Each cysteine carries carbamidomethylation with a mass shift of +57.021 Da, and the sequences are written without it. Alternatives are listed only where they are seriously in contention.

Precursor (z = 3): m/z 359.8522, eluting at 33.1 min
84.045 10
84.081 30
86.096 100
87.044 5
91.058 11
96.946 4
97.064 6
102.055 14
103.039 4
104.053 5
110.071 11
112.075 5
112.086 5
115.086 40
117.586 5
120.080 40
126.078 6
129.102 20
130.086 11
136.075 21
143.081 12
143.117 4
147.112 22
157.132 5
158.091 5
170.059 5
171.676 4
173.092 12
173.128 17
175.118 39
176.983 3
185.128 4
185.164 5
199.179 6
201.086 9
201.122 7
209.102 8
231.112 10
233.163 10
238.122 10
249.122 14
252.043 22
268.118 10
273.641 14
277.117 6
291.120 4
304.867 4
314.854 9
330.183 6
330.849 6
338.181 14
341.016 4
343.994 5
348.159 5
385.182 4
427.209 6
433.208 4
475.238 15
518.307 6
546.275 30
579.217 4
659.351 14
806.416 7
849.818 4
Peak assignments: y1 +R = 175.118, y2 +Y = 338.181, y3 +H = 475.238, y3++ = 238.122, y4 +A = 546.275, y4++ = 273.641, y5 +L = 659.351, y5++ = 330.183, y6 +F = 806.416, b2 +AA = 143.081, y1-NH3 = 158.091, a2 = 115.086, LA-CO internal = 157.132, AE-CO internal = 173.092, LA internal = 185.128, AE internal = 201.086, AH internal = 209.102, EF-CO internal = 249.122, EF internal = 277.117, imm(E-H2O) = 84.045, imm(L/I) = 86.096, imm(E) = 102.055, imm(H) = 110.071, imm(R-NH3) = 112.086, imm(F) = 120.080, imm(Y) = 136.075
Best candidate: AAEFLAHYR [99%]
PTMs: none; Calculated mass: 1076.5403 Da; Cleavages seen: 7 of 8; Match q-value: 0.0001; Source protein: Glycoside hydrolase 15-related protein (NITMOv2_4215, A0A0K2GIA9); Location: 435-443; Protein's organism: Nitrospira moscoviensis; Neutral mass: 1076.535 Da

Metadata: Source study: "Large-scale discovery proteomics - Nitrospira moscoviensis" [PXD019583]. Sample source (organism): Nitrospira moscoviensis. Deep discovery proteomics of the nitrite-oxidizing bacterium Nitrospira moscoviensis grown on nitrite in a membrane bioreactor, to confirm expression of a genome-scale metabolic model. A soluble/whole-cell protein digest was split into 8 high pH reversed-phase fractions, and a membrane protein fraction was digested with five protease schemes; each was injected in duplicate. Conditions of this sample: run type: fraction series; strain: M-1; genome: NZ_CP011801.1; material: cells; medium: NOB mineral salts medium with nitrite; setting: membrane bioreactor, steady state; extract: soluble protein fraction, high pH reversed-phase fractionated; fraction: high pH fraction 4. The proteins underwent trypsin digestion. The instrument was Q Exactive.